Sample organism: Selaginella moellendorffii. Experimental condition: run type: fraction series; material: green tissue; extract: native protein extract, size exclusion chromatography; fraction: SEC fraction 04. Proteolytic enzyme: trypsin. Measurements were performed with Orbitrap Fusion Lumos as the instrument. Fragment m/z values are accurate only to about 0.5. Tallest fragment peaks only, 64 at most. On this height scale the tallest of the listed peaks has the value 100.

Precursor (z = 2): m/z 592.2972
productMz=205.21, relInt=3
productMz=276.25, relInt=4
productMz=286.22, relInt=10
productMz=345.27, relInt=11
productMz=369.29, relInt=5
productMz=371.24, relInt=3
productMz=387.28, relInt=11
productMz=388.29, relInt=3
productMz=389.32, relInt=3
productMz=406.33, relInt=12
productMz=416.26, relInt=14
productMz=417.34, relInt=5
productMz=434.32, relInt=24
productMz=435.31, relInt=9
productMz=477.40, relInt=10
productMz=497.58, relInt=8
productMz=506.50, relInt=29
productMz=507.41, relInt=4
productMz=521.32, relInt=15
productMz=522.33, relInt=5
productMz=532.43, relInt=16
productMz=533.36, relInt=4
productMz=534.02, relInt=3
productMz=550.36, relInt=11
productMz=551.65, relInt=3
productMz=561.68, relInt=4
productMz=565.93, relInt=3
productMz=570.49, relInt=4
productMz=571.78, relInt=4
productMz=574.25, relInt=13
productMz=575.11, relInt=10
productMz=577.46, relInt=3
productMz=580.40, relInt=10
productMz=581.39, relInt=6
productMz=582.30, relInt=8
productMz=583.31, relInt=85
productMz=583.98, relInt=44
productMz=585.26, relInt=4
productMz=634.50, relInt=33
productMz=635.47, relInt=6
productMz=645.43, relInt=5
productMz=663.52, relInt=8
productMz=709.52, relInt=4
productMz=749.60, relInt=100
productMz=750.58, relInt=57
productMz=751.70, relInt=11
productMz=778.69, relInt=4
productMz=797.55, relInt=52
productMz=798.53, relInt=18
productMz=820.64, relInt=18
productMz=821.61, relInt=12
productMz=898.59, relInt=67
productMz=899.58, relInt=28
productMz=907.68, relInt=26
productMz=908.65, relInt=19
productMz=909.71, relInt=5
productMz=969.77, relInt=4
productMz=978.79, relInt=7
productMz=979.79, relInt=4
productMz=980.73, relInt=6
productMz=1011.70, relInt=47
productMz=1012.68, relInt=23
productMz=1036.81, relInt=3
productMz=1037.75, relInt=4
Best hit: TALTYIDSDGK
Confidence: almost certain, 99%
PTMs: none | Stretches of unproven order: T1-A2, S8-D9
Ion assignments: y4 at 406.33; y5 at 521.32; y6 at 634.50; y7 at 797.55; y8 at 898.59; y9 at 1011.70; y9^2 at 506.50; b3 at 286.22; b4 at 387.28; b5 at 550.36; b6 at 663.52; b7 at 778.69; b9 at 980.73; b10 at 1037.75; b4-H2O at 369.29; b5-H2O at 532.43; b6-H2O at 645.43; p-H2O^2 at 583.31; y5 13C at 522.33; b5-H2O 13C at 533.36; y6 13C at 635.47; y7 13C at 798.53; y8 13C at 899.58; y9 13C at 1012.68